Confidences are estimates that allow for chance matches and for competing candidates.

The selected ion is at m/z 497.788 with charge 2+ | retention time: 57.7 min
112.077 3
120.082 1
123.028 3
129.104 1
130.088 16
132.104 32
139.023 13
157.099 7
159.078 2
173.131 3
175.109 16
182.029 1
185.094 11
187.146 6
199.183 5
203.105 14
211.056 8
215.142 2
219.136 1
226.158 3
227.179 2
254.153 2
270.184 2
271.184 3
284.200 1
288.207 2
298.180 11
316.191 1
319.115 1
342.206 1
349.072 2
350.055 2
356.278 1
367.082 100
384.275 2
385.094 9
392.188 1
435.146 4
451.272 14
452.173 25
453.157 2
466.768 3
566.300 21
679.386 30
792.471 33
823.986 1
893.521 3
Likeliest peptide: TTLLDYLR
Match confidence: 99%
Molecular formula: C45H75N11O14; Matched intensity: 37%; Cleavages seen: 6 of 7; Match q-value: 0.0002; Neutral mass: 993.561 Da; Order taken from the database: L7-R8
Ion assignments: 792.471 y6, 679.386 y5, 566.300 y4, 175.109 a2, 203.105 b2, 451.272 y3, 298.180 b3-H2O, 185.094 b2-H2O, 893.521 y7, 288.207 y2, 316.191 b3, 342.206 internal LLD, 392.188 internal LDY

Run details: Experimental condition: material: bacterial cells; medium: meat simulation medium; time: exponential growth phase. The proteins had been digested by trypsin. Instrument: Q Exactive HF-X (fragmentation by HCD).